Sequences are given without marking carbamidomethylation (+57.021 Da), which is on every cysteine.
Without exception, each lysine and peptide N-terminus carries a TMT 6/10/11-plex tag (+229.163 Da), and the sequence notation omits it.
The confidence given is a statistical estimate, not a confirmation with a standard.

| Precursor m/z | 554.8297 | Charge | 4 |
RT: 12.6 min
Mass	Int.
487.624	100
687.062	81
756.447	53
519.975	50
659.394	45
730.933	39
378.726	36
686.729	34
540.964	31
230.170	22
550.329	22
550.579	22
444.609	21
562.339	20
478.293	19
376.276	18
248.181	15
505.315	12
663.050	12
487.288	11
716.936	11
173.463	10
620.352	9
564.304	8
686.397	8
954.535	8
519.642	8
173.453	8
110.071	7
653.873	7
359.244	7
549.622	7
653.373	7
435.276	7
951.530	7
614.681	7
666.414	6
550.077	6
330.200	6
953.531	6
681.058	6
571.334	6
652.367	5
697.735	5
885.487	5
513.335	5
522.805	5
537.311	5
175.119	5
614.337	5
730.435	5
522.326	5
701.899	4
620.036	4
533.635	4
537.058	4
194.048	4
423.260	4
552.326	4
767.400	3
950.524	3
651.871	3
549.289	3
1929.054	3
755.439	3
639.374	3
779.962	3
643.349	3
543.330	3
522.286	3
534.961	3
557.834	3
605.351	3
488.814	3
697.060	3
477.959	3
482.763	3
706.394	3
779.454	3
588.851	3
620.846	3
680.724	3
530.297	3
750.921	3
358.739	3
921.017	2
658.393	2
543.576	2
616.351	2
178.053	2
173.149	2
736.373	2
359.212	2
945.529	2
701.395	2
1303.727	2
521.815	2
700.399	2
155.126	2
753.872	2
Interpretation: EKEKEEPPGEK, probability 0.99
PTMs: only the fixed ones
Theoretical neutral mass: 2215.2871 Da
From protein: Mitochondrial inner membrane m-AAA protease component AFG3L2 (AFG3L2, Q9Y4W6)
Location: 784-794
Ion assignments:
376.276  y(1) +K
505.315  y(2) +E
562.339  y(3) +G
659.394  y(4) +P
330.200  y(4)(2+)
756.447  y(5) +P
378.726  y(5)(2+)
885.487  y(6) +E
686.397  y(8)(2+) +KE
750.921  y(9)(2+) +E
620.036  y(10)(3+) +K
359.212  b(1) +E
358.739  b(2)(2+) +K
423.260  b(3)(2+) +E
666.414  b(5)(2+) +KE
444.609  b(5)(3+)
730.933  b(6)(2+) +E
487.624  b(6)(3+)
779.454  b(7)(2+) +P
519.975  b(7)(3+)
552.326  b(8)(3+) +P
571.334  b(9)(3+) +G
921.017  b(10)(2+) +E
550.329  precursor-18(4+)
616.351  EKE internal
230.170  whole tag
550.579  precursor-18(4+) isotope
779.962  b(7)(2+) isotope

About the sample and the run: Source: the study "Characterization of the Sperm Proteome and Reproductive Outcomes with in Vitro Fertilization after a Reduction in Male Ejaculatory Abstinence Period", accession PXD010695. The sample material stems from Homo sapiens. Sperm proteins digested with trypsin; label-free LC-MS/MS proteomics and analysis of lysine modifications (trimethyl, butyryl, propionyl, malonyl). For digestion, trypsin was used. Instrument and fragmentation method: Orbitrap Fusion, HCD.